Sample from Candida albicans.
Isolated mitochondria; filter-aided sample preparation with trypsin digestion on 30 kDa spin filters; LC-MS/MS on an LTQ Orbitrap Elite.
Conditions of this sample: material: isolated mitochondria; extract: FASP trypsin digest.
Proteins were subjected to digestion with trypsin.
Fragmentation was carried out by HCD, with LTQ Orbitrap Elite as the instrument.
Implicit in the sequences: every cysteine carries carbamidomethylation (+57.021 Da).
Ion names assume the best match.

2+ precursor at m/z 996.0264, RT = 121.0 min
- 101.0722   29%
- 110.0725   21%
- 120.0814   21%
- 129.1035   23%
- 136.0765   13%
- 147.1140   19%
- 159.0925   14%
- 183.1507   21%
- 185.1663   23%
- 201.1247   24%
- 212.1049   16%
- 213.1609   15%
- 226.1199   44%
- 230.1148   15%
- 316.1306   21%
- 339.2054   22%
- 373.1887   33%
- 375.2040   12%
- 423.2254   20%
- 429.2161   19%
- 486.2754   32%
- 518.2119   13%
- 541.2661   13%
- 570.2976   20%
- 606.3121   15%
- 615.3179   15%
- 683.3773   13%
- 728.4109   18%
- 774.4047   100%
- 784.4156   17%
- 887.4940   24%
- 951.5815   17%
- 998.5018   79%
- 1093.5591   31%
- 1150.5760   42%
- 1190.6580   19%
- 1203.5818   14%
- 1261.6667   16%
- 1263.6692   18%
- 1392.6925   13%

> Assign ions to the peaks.
147.1140 y1 +K
784.4156 y6
1093.5591 y9 +PPD
1150.5760 y10 +G
1263.6692 y11 +L
1392.6925 y12 +E
339.2054 b3 +LPQ
486.2754 b4 +F
728.4109 b6 +IE
129.1035 y1-H2O
183.1507 a2
373.1887 internal PQF
423.2254 internal PPDL
615.3179 internal PQFIE
101.0722 imm. Q
110.0725 imm. H
120.0814 imm. F

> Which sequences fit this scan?
LPQFIELGPPDLCNIHK
Estimated confidence: firm, 99%
Next best: n/a

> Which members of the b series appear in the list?
b3, b4 and b6.

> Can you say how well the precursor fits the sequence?
With a calculated m/z of 996.0246, the error comes to +1.8 ppm.

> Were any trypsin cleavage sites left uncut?
Missed sites: 0.

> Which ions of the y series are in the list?
y1, y6, y9, y10, y11 and y12.